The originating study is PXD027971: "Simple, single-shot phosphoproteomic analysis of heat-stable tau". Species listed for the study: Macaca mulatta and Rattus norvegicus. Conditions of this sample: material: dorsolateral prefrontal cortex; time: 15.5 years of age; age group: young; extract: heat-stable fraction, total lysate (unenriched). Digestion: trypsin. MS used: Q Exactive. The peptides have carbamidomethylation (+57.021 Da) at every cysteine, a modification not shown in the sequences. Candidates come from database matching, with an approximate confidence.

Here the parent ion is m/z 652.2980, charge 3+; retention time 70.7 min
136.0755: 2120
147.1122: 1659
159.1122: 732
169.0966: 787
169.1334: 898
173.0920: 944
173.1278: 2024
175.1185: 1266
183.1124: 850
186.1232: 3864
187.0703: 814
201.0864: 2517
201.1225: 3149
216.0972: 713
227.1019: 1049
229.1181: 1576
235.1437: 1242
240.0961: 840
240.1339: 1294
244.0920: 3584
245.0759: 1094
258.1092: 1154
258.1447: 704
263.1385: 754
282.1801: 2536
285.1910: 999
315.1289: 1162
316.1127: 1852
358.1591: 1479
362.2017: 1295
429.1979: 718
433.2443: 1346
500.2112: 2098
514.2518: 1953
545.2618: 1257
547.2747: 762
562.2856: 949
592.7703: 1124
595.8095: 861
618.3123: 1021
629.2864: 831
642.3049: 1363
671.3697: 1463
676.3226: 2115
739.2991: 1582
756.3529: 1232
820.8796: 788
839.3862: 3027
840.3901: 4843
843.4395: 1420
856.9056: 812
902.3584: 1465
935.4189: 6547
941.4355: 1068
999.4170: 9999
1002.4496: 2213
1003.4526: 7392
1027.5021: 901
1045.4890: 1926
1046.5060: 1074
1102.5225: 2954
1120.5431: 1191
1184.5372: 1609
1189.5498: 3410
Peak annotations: 175.12 y1, 739.30 y6, 902.36 y7, 999.42 y8, 500.21 y8^2, 1184.54 y10, 592.77 y10^2, 642.30 y11^2, 756.35 y13^2, 820.88 y14^2, 244.09 b3, 315.13 b4, 935.42 y8-CH4SO, 216.10 a3, 240.10 internal GEA-H2O, 258.11 internal GEA, 285.19 internal VGK, 316.11 internal AED, 358.16 internal EDL, 429.20 internal AEDL, 136.08 immonium Y
Call: GGEAEDLVGKPYSQDM[Oxidation]SR [secure, 99%]
Molecular formula: C80H127N23O32S
Calculated monoisotopic mass: 1953.8738 Da
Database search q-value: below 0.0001
Measured neutral mass: 1953.872 Da